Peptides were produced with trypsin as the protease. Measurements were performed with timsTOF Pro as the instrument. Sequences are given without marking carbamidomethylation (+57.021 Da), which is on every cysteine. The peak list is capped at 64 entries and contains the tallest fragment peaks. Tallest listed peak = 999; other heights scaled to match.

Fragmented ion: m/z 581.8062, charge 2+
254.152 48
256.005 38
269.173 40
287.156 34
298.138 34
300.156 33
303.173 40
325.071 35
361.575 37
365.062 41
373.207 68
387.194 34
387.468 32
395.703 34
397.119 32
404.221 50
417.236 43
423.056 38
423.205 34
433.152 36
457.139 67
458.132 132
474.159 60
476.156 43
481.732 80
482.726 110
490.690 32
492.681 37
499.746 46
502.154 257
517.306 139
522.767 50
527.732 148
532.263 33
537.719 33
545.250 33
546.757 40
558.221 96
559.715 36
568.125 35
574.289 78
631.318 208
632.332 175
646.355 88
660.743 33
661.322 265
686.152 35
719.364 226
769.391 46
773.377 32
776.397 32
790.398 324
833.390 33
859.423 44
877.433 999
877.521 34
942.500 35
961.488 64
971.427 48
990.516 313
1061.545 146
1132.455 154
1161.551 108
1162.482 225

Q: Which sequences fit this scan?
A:
  TALSASDLTQR, probability 0.99

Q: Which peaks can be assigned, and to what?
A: 303.173 -> y(2) | 373.207 -> b(4) | 387.194 -> y(3)-NH3 | 395.703 -> y(7)²⁺ | 404.221 -> y(3) | 517.306 -> y(4) | 522.767 -> y(10)-NH3²⁺ | 632.332 -> y(5) | 719.364 -> y(6) | 773.377 -> y(7)-NH3 | 790.398 -> y(7) | 859.423 -> y(8)-H2O | 877.433 -> y(8) | 990.516 -> y(9) | 1061.545 -> y(10)

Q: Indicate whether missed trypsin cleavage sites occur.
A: No missed cleavages.

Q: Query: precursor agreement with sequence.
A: Theoretical m/z 581.8068; mass error -1.0 ppm.

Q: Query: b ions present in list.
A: b4.